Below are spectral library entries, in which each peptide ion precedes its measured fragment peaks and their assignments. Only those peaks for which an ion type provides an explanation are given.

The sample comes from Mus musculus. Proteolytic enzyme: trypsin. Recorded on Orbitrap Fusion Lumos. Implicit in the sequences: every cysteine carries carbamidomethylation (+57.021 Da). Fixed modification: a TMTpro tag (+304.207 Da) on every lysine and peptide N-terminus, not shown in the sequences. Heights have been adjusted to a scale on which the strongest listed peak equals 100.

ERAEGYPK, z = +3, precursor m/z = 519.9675
112.086 5 immonium R-NH3
136.075 45 immonium Y
295.682 9 b2^2+
305.213 37 tag ion
322.687 6 b3-NH3^2+
395.721 11 b4^2+
424.233 9 b5^2+
434.256 16 b1
451.319 66 y1
505.764 10 b6^2+
548.371 98 y2
573.330 11 b2-NH3
644.368 19 b3-NH3
762.441 16 a4
768.456 9 y4
773.409 12 b4-NH3
790.437 11 b4
830.431 31 b5-NH3
847.457 12 b5
982.525 100 a6
993.495 12 b6-NH3
1010.519 24 b6
1107.574 8 b7
1124.639 5 y7
1557.884 47 prec
Confidence in the match: 0.99

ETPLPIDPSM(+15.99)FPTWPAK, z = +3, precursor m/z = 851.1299
120.080 22 immonium F
157.096 3 int PS-CO
159.091 22 immonium W
167.081 5 int PS-H2O
171.112 5 int TP-CO
181.096 5 int TP-H2O
183.148 8 int PL-CO
185.091 5 int PS
199.107 7 int TP
201.123 3 int ID-CO
211.144 4 int PL
213.086 4 int DP
229.118 3 int ID
282.107 4 int DPS-H2O
300.117 4 int DPS
305.213 26 tag ion
310.208 6 y3^2+
314.116 7 int PSM(+15.99)-H2O
326.170 22 int PID
332.126 8 int PSM(+15.99)
394.735 2 y4-NH3^2+
406.260 6 a1
434.256 19 b1
447.154 4 int DPSM(+15.99)
451.319 62 y1
479.195 4 int PSM(+15.99)F
507.309 3 a2
517.292 3 b2-H2O
522.356 20 y2
535.303 33 b2
601.398 3 y3-H2O
614.345 3 b3-H2O
619.408 100 y3
632.355 3 b3
717.445 23 a4
745.440 65 b4
805.487 9 y4
842.493 2 b5
906.533 4 y5
927.581 4 a6
955.575 15 b6
1003.587 12 y6
1070.603 38 b7
Confidence in the match: 0.99

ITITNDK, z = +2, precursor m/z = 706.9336
305.214 72 tag ion
390.302 55 a1
418.297 87 b1
451.319 100 y1
491.349 6 a2
501.334 13 b2-H2O
519.345 64 b2
566.345 24 y2
604.435 16 a3
614.416 12 b3-H2O
632.428 35 b3
680.388 33 y3
697.920 6 prec-H2O^2+
715.466 8 b4-H2O
733.476 22 b4
781.435 65 y4
847.520 8 b5
894.518 18 y5
962.544 40 b6
995.566 57 y6
Confidence in the match: 0.99